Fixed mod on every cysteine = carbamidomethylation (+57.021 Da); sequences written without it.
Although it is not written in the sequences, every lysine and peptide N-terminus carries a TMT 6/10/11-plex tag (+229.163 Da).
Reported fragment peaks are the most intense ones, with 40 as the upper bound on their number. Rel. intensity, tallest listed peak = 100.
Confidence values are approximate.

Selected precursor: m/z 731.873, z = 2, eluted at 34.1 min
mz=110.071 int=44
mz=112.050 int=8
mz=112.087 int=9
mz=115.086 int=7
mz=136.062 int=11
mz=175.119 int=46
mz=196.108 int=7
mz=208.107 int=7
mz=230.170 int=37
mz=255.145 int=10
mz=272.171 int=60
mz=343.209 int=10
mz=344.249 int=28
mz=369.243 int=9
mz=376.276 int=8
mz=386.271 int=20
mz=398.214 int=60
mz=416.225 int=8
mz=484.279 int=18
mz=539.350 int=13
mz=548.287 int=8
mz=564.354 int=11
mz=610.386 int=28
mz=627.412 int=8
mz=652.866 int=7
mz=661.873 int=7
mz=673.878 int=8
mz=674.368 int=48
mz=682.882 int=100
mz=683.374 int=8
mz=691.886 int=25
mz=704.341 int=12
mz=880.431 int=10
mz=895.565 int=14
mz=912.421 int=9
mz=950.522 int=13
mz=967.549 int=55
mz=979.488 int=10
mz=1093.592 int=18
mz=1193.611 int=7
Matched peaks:
mz,ion
175.119,y1 +R
272.171,y2 +P
386.271,b1 +R
627.412,b4 +VAA
967.549,b7 +PQD
484.279,b7 2+
255.145,y2-NH3
398.214,y4-H3PO4
880.431,y9-H3PO4
979.488,y10-H3PO4
539.350,b3-NH3
610.386,b4-NH3
950.522,b7-NH3
1093.592,b9-H3PO4
682.882,prec-H3PO4 2+
112.087,imm R-NH3
230.170,cleaved tag
Possible peptides:
1. RVAAPQDGS[Phospho]PR: very strong
Precursor neutral mass: 1461.731 Da

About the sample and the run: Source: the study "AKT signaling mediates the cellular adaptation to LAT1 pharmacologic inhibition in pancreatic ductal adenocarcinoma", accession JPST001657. The biological material was derived from Homo sapiens. The proteins underwent trypsin digestion. The mass spectrometer used for acquisition was Q Exactive.